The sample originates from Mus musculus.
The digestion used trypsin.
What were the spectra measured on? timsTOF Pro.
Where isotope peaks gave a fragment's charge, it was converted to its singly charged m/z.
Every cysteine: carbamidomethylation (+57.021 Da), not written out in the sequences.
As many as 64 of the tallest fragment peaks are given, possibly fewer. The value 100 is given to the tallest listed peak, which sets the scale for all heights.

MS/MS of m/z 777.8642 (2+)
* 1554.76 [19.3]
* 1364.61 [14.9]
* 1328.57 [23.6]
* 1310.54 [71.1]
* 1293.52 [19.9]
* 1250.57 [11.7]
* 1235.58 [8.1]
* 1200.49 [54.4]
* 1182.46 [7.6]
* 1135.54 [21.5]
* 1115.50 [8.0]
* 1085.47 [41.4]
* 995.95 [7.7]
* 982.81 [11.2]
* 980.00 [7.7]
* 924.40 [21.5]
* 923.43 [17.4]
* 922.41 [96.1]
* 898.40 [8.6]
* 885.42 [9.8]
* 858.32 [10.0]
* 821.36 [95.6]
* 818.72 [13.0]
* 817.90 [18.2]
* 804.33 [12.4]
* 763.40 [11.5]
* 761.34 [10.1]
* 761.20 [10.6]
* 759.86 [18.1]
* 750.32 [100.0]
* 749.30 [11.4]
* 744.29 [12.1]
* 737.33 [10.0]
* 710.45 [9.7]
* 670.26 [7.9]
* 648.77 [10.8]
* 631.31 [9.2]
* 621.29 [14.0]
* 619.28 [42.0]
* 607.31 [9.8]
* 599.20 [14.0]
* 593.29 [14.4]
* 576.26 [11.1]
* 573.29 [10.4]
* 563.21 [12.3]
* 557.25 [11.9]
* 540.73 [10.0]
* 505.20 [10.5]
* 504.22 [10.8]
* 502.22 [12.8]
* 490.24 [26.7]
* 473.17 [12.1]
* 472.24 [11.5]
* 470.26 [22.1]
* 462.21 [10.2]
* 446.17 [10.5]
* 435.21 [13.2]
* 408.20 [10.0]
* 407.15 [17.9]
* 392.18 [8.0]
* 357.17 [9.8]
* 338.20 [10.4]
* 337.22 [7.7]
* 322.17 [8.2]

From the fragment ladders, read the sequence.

Precursor m/z = 777.8642, charge = 2+, neutral mass = 1553.714 Da.

In the y series, reading runs from the C-terminus and begins at water plus a proton (19.018):
y? 490.24: +471.22 = an open gap
y? 619.28: +129.04 = E
y? 750.32: +131.04 = M
y? 821.36: +71.04 = A
y? 922.41: +101.05 = T
y? 1085.47: +163.06 = Y
y? 1200.49: +115.02 = D
y? 1328.57: +128.08 = Q
Delta (MH+ - last y): 226.15 = a mass that would fit L/I + L/I

Result: [226.15 Da]QDYTAME[471.22 Da], incomplete where a mass is shown.

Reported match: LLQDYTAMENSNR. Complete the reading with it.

- LL: calculated 226.168, observed 226.15
- NSNR: calculated 471.219, observed 471.22
The whole peptide comes to 1553.714 Da, against 1553.714 measured.

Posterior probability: 99%
Identified fragments: 490.24 [y4]; 619.28 [y5]; 750.32 [y6]; 821.36 [y7]; 922.41 [y8]; 1085.47 [y9]; 1200.49 [y10]; 1328.57 [y11]; 470.26 [b4]; 804.33 [y7-NH3]; 1310.54 [y11-H2O]; 337.22 [b3-H2O]; 338.20 [b3-NH3]; 446.17 [int AMEN]